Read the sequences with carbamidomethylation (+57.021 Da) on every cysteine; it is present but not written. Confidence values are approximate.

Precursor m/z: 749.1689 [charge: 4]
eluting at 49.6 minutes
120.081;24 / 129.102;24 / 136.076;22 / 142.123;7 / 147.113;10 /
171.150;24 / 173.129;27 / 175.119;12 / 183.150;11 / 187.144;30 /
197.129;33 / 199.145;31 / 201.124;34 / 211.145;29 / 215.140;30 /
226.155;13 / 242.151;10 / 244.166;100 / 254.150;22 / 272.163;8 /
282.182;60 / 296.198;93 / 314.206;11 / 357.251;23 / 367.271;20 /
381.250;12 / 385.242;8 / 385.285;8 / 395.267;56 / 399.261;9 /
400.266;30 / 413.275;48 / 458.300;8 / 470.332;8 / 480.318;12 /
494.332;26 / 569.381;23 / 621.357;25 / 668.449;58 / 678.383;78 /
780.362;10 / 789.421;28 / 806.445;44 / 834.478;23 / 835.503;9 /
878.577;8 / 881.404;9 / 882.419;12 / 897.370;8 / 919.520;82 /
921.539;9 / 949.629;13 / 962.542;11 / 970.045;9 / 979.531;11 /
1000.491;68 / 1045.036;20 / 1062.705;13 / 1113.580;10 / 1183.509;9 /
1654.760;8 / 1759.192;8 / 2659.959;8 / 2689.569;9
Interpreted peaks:
y1-18: 129.102
imm(Y): 136.076
y1: 147.113
y2-18: 226.155
y2: 244.166
int(PLA): 282.182
int(VVP): 296.198
int(LTV): 314.206
y3: 357.251
int(VPLA): 381.250
int(VVVP): 395.267
int(TVVV): 399.261
int(LTVV): 413.275
y4: 458.300
b5: 569.381
y5: 621.357
b6: 668.449
y6: 678.383
y7-17: 789.421
y7: 806.445
b8: 878.577
y8: 919.520
b9: 949.629
b18-18^2: 979.531
b10: 1062.705
Matches:
1. RLTVVVPLAIPHM[+15.9949]TSENTVLQGYTIPK	99%
Elemental formula: C135H225N35O39S
Monoisotopic mass: 2992.6420 Da
Mass error: +1.5 ppm
Protein: Cytochrome P450 2U1 (CYP2U1, Q7Z449)
Residues: 412-438
Species: Homo sapiens

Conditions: Source species: Homo sapiens. Precursor fragmentation: HCD.